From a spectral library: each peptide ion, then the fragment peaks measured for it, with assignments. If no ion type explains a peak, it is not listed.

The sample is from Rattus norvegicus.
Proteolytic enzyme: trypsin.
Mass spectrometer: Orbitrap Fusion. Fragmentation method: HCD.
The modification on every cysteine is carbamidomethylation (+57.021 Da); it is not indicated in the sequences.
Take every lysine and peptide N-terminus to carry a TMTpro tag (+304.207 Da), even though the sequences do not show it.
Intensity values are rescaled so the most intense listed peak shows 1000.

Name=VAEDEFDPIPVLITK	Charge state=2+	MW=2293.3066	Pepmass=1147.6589
mass|INTENSITY|Ion
169.133|130|internal PV-28
183.149|84|internal PI-28
197.128|208|internal PV
211.144|43|internal PI
305.214|269|whole tag
310.212|315|internal IPV
376.288|276|a1
404.283|600|b1
407.265|53|internal PIPV
423.296|85|internal IPVL
451.320|478|y1
475.320|247|b2
520.349|66|internal PIPVL
552.367|702|y2
576.368|42|a3
604.362|206|b3
665.451|378|y3
719.389|424|b4
778.535|306|y4
820.437|66|a5
848.431|332|b5
967.505|100|a6
974.656|757|y6
995.500|191|b6
1092.516|49|b7-18
1110.527|1000|b7
1184.793|213|y8
1207.580|106|b8
1292.671|74|a9
1320.663|258|b9
1516.783|37|b11
Assignment confidence: near certain

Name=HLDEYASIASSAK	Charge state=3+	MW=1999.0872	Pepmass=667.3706
mass|INTENSITY|Ion
136.076|141|immonium Y
305.214|170|whole tag
335.695|435|b3(2+)
400.217|1000|b4(2+)
414.278|53|a1
442.273|227|b1
451.320|525|y1
481.748|541|b5(2+)
517.267|290|b6(2+)
522.356|252|y2
551.777|672|b7-18(2+)
555.357|114|b2
560.783|161|b7(2+)
609.389|175|y3
670.383|119|b3
696.420|275|y4
767.457|217|y5
799.426|172|b4
962.490|65|b5
1102.547|93|b7-18
Assignment confidence: near certain

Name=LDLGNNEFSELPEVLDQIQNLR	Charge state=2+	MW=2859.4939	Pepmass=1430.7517
mass|INTENSITY|Ion
175.119|191|y1
244.093|67|internal NE
305.214|307|whole tag
326.171|108|internal PEV
357.177|69|internal LDQ
390.304|324|a1
402.245|139|y3
418.298|412|b1
530.304|189|y4
533.325|1000|b2
646.410|238|b3
703.432|123|b4
771.446|694|y6
817.474|96|b5
886.473|146|y7
999.556|123|y8
1294.663|85|b9
1324.721|398|y11
1325.723|426|y11 iso1
1423.701|115|b10
Assignment confidence: near certain

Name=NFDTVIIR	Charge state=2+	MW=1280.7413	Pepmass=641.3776
mass|INTENSITY|Ion
158.092|82|y1-17
175.119|728|y1
271.176|201|y2-17
288.203|90|y2
305.214|149|whole tag
314.207|61|internal TVI
384.261|77|y3-17
401.287|68|y3
419.257|110|b1
500.355|62|y4
566.326|59|b2
601.403|1000|y5
681.352|329|b3
764.389|100|b4-18
782.400|294|b4
853.473|61|a5
863.499|64|y7
881.469|295|b5
994.554|119|b6
Assignment confidence: near certain